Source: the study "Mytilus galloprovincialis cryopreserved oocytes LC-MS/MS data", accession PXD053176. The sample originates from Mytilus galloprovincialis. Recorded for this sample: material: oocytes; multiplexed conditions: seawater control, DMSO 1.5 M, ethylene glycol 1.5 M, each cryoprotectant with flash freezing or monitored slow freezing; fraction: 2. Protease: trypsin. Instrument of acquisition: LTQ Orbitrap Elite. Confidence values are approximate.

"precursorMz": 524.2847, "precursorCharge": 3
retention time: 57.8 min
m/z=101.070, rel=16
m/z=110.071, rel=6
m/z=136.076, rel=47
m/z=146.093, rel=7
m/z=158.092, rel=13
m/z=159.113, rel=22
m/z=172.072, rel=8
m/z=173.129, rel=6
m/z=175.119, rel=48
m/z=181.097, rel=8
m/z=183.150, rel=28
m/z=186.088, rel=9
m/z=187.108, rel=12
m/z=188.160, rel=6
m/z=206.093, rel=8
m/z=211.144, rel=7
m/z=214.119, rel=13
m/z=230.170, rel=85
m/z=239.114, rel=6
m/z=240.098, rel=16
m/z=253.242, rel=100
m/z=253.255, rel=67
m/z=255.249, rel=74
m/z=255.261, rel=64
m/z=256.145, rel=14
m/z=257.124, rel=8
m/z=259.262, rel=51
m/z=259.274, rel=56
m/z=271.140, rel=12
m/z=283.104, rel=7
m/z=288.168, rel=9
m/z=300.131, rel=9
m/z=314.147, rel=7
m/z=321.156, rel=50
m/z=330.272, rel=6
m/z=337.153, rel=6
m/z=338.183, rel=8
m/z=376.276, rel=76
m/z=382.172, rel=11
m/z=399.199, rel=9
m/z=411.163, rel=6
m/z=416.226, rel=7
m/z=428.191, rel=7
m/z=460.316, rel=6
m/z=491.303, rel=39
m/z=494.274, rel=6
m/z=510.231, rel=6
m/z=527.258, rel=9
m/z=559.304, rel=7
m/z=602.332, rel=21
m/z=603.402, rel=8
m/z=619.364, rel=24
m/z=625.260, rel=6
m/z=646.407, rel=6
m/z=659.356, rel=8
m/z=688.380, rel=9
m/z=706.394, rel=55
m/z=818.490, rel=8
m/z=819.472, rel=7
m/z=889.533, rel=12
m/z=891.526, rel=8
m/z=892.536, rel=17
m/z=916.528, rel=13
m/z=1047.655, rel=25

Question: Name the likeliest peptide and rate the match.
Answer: VNGQQQPLSQDK(+229.16), probability 99%

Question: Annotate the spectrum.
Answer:
mz,ion
376.276,y1
491.303,y2
619.364,y3
706.394,y4
819.472,y5
916.528,y6
214.119,b2
271.140,b3
399.199,b4
527.258,b5
602.332,y3-17
688.380,y4-18
382.172,b4-17
510.231,b5-17
300.131,internal-NGQ
314.147,internal-GQQ
428.191,internal-NGQQ
101.070,Imm-Q
230.170,tag ion

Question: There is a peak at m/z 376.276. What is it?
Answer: m/z 376.276 is identified as y1, representing the last residue (K), charge 1+.

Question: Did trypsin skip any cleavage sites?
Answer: No.

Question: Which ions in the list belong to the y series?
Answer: y1, y2, y3, y4, y5 and y6.